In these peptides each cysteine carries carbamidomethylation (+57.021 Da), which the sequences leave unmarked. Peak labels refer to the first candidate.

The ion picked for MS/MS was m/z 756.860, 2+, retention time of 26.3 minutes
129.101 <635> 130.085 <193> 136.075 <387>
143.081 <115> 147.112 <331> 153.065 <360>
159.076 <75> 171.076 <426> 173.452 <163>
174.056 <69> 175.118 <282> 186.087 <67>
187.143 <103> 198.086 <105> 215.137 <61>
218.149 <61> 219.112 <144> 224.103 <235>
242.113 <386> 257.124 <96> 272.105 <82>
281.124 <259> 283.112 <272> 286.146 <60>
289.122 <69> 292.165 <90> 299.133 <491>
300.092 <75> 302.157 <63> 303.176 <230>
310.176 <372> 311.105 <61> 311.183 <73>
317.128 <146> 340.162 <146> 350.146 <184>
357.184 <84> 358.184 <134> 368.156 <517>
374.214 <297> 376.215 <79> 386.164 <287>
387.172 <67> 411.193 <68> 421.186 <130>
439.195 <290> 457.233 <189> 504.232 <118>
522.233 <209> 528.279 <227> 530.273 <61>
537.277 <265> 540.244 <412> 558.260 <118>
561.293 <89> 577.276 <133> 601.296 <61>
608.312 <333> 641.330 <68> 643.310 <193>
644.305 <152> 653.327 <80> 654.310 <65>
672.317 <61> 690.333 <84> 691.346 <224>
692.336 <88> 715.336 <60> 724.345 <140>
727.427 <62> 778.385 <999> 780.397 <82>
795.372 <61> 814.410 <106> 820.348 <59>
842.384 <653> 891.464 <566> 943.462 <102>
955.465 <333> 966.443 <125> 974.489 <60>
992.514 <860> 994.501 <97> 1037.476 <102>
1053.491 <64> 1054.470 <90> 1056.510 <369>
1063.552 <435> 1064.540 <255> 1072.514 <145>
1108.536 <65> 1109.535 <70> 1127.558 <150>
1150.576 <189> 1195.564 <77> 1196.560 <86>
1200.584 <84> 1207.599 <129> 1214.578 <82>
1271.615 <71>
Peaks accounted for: 175.118 is y1, 303.176 is y3, 374.214 is y4, 537.277 is y5, 608.312 is y6, 842.384 is y8, 955.465 is y9, 1056.510 is y10, 1127.558 is y11, 1214.578 is y12, 1271.615 is y13, 171.076 is b2, 242.113 is b3, 299.133 is b4, 386.164 is b5, 286.146 is y3-NH3, 357.184 is y4-NH3, 691.346 is y7-CH4SO, 778.385 is y8-CH4SO, 891.464 is y9-CH4SO, 992.514 is y10-CH4SO, 1063.552 is y11-CH4SO, 1109.535 is y11-H2O, 1150.576 is y12-CH4SO, 1196.560 is y12-H2O, 1207.599 is y13-CH4SO, 153.065 is b2-H2O, 224.103 is b3-H2O, 281.124 is b4-H2O, 368.156 is b5-H2O, 439.195 is b6-H2O, 540.244 is b7-H2O, 653.327 is b8-H2O, 143.081 is a2, 159.076 is int(SA), 186.087 is int(GAG), 187.143 is int(TL-CO), 215.137 is int(TL), 136.075 is Imm-Y
Ranking:
1) [+42.0106]-AGAGSATLSM[+15.9949]AYAGAR	fairly high
PTMs: acetylation on the N-terminus and oxidation on M10
Monoisotopic mass: 1511.7038 Da
Matched intensity: 60%
Bond coverage: 12 of 15
Protein match: Malate dehydrogenase, mitochondrial (Mdh2, P08249)
Protein's organism: Mus musculus
Measured neutral mass: 1511.705 Da
Stretches of unproven order: A1-G2, S9-M10, G14-A15

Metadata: The sample was obtained from Mus musculus. Sample conditions: material: cerebral cortex; treatment: naive (no nerve injury); fraction: 5. The peptides result from digestion with trypsin. Recorded with HCD fragmentation (instrument: Orbitrap Fusion).